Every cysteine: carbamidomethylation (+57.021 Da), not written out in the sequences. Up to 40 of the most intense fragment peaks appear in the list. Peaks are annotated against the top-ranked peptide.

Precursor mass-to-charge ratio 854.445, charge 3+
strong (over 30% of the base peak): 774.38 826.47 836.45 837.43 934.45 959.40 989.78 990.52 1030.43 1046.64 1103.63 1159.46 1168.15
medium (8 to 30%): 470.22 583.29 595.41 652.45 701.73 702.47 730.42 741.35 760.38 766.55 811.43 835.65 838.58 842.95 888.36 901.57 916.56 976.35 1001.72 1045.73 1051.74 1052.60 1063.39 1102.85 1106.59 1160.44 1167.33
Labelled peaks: y6 at 760.38; y7 +Q at 888.36; y8 +A at 959.40; y9 +A at 1030.43; y10 +E at 1159.46; y16^2+ at 916.56; y17^2+ +F at 989.78; y18^2+ +I at 1046.64; y22^3+ at 835.65; b5 at 470.22; b6 +I at 583.29; b7 +F at 730.42; b11^2+ at 595.41; b12^2+ +N at 652.45; b13^2+ +V at 701.73; b14^2+ +E at 766.55; b17^2+ +AAQ at 901.57; b19^2+ +AE at 1001.72; y10 13C at 1160.44
Putative IDs:
1) GAVEIIFK(+8)GHENVEAAQAEYIEK(+8) (near certain)
Modified residues: a heavy SILAC label on K8 and a heavy SILAC label on K23; Theoretical neutral mass: 2560.3144 Da; Intensity explained: 46%; Cleavages seen: 12 of 22; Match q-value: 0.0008; Stretches of unproven order: A2-I5, K8-E11, A18-E19, Y20-K23

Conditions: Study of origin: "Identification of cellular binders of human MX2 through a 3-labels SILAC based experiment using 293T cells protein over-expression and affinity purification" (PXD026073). Species: Homo sapiens. SILAC-labelled 293T cells transfected with tagged constructs; streptavidin affinity purification; pooled samples on SDS-PAGE, in-gel trypsin digestion; nanoLC C18 reversed phase, Orbitrap Velos Pro, data-dependent Top20 CID. Conditions of this sample: strain: 293T; material: cell lysate; extract: streptavidin affinity purification. Proteolysis was carried out with trypsin. Instrument used: LTQ Orbitrap Velos. Fragment tolerance: 0.5 m/z.